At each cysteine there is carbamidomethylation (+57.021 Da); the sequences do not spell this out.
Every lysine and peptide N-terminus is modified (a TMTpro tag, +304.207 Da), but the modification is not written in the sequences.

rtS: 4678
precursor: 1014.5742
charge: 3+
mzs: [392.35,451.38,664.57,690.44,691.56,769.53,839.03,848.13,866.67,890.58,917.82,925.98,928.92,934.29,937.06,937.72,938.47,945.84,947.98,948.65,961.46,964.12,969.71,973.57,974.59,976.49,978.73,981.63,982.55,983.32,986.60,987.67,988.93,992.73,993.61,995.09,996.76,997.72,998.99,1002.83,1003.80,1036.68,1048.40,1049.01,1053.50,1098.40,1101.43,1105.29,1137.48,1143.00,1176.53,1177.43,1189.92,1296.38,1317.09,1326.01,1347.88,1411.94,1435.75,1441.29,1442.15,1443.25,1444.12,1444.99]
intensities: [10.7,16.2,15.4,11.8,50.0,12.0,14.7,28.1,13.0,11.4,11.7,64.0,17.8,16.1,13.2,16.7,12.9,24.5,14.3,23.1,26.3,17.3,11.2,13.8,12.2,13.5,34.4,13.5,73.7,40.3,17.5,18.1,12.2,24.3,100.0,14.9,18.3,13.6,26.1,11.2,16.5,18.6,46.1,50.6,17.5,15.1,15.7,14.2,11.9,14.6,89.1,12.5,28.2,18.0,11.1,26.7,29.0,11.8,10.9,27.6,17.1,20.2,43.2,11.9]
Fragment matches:
392.35 b1
451.38 y1
664.57 y3
691.56 b4
848.13 b12^2+
866.67 y5
890.58 y11^2+
934.29 y12^2+
937.72 y6
969.71 y13^2+
973.57 b8-18
1003.80 b15^2+
1036.68 y7
1053.50 b16^2+
1098.40 y16^2+
1176.53 y18^2+
1189.92 b19^2+
1296.38 b21^2+
1326.01 y21^2+
1347.88 y10
ID: SPSN[+0.9840]GVGSLASKPVDVASDNVK, 0.75
Precursor neutral mass: 3040.701 Da

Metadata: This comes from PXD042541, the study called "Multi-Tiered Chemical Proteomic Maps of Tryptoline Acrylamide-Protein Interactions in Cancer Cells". The sample under study is from Homo sapiens. Conditions of this sample: strain: Ramos; material: cells. Enzymatic digestion was performed using trypsin. Fragmentation mode: CID. The fragment scans are low resolution (about ±0.5 m/z).